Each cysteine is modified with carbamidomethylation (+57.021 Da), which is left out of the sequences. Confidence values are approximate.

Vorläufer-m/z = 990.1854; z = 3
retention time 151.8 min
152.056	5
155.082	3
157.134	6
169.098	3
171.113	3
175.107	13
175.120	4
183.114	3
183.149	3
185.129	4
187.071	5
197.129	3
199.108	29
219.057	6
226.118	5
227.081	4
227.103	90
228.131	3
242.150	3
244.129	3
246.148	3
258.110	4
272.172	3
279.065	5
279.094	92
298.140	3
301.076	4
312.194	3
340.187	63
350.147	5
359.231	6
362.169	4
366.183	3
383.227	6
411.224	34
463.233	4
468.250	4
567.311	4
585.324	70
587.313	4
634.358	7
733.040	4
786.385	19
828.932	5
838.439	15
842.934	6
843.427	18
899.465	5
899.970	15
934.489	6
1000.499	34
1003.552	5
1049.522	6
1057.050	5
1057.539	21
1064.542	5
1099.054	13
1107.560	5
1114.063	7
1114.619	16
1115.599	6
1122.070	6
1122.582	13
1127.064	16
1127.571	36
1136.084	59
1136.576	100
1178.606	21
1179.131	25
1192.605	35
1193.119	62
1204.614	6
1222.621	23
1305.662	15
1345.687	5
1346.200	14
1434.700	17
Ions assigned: y2 = 175.107; y3 = 246.148; y4 = 359.231; y6 = 585.324; y21++ = 1122.582; b3 = 258.110; b8 = 838.439; b9++ = 468.250; b11 = 1222.621; b13 = 1434.700; b14++ = 786.385; b15++ = 842.934; b16++ = 899.465; b18++ = 1000.499; b19++ = 1057.050; b20++ = 1107.560; b21++ = 1136.084; b22++ = 1192.605; b24++ = 1305.662; y6-H2O = 567.311; b11-H2O = 1204.614; b20-NH3++ = 1099.054; b21-H2O++ = 1127.064; b21-NH3++ = 1127.571; int LAG = 242.150; int IPE = 340.187; int PDH = 350.147; int PELA = 411.224; int PDHI = 463.233; b21++ 13C = 1136.576
Possible sequences:
  AGEPVDRLPWTPDHILSDLTGIPELAGV - 99%
Modified residues: none
Formula: C134H210N34O42
Calculated mass: 2967.5342 Da
Error: +0.1 ppm
Backbone bonds with an ion: 17 of 27
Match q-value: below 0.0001
Protein's organism: Ruegeria pomeroyi
Precursor neutral mass: 2967.534 Da

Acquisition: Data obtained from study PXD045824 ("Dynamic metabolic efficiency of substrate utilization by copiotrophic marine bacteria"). The study's record names Alteromonas macleodii and Ruegeria pomeroyi DSS-3. Sample conditions: strain: DSS-3; material: cells; medium: glucose + acetate. The digesting enzyme was trypsin. Instrument used: Orbitrap Fusion.